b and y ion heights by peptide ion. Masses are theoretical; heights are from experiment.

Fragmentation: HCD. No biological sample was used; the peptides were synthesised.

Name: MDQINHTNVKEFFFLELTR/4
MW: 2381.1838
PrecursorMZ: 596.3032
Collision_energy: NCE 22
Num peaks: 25
175.119 9 y_1
247.075 12 b_2
259.650 3 y_4(2+)
276.167 15 y_2
316.192 18 y_5(2+)
375.133 6 b_3
389.251 39 y_3
389.727 6 y_6(2+)
518.293 100 y_4
535.589 12 b_13(3+)
584.612 15 b_14(3+)
622.307 15 b_15(3+)
631.377 45 y_5
665.321 6 b_16(3+)
670.027 12 y_16(3+)
712.713 27 y_17(3+)
729.346 9 b_12(2+)
751.055 64 y_18(3+)
778.446 12 y_6
802.880 39 b_13(2+)
822.443 6 y_13(2+)
876.414 64 b_14(2+)
932.956 12 b_15(2+)
997.477 6 b_16(2+)
1053.478 9 b_9

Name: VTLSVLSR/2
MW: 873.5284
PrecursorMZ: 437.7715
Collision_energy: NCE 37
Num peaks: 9
175.119 27 y_1
201.123 34 b_2
262.151 9 y_2
375.235 20 y_3
401.239 2 b_4
474.303 24 y_4
561.336 100 y_5
674.420 80 y_6
775.467 36 y_7

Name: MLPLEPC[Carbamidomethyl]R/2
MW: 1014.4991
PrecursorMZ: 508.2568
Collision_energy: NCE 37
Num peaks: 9
175.119 12 y_1
245.132 8 b_2
335.150 2 y_2
386.195 30 y_6(2+)
432.202 94 y_3
561.245 69 y_4
674.329 66 y_5
771.382 100 y_6
884.466 3 y_7